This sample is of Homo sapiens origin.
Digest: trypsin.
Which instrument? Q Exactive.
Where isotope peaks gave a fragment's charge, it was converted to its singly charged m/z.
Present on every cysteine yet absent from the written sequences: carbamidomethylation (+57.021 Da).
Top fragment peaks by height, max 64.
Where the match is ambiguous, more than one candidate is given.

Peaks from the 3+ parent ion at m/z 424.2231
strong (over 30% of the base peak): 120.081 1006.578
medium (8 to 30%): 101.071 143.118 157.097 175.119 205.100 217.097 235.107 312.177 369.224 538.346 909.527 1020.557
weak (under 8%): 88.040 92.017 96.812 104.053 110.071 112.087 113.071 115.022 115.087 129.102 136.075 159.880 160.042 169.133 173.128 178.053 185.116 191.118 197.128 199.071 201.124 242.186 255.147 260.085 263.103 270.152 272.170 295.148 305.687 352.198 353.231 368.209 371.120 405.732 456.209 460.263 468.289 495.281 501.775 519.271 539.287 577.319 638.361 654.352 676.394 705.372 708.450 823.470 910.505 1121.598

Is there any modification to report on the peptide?
Nope.

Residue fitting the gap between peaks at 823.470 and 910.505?
Here the gap is 87.035, a match for serine (S) with its residue mass of 87.032.

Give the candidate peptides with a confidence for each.
TMQSDGILLHR [near certain, 99%]

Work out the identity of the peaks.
{"88.040": "D immonium", "101.071": "Q immonium", "104.053": "M immonium", "110.071": "H immonium", "112.087": "R-NH3 immonium", "175.119": "y1+", "205.100": "a2+", "295.148": "y2-NH3+", "312.177": "y2+", "538.346": "y4+", "708.450": "y6+", "823.470": "y7+", "910.505": "y8+", "1020.557": "y9-H2O+"}

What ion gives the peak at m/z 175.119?
m/z 175.119 is identified as y1+, representing the last residue (R), charge 1+.

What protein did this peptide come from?
Contactin-associated protein-like 4 (CNTNAP4, Q9C0A0), residues 214 to 224.

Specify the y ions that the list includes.
y1, y2, y4, y6, y7 and y8.